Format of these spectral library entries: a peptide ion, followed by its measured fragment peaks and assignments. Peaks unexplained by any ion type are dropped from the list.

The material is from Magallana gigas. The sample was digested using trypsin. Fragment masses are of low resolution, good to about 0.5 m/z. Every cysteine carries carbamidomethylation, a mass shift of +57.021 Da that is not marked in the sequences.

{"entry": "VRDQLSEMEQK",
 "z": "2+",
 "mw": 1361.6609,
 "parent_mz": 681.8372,
 "mz_array": [258.14,535.15,646.27,664.28,665.24,673.05,800.43,828.40,829.42,959.39,1088.45,1089.43,1216.51,1217.49],
 "intensity_array": [13,29,15,64,22,100,15,44,15,27,74,32,31,23],
 "ann": ["y2-NH3+","y4+","y5-H2O+","y5+","y5+ isotope","precursor-H2O++","a7+","b7+","b7+ isotope","b8+","b9+","b9+ isotope","b10+","b10+ isotope"]}
Estimated confidence: very strong

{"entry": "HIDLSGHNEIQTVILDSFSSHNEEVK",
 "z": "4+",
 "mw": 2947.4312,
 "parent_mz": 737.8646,
 "mz_array": [502.41,558.90,713.85,722.73,779.70,836.21,893.65,900.27,916.82,929.32,973.73],
 "intensity_array": [54,26,27,35,29,36,40,100,31,32,43],
 "ann": ["b9++ or y13+++","b10++","b13-H2O++","b13++","b14++","b15++","b16++","y24+++","y16++","y8+","y17++"]}
Estimated confidence: very strong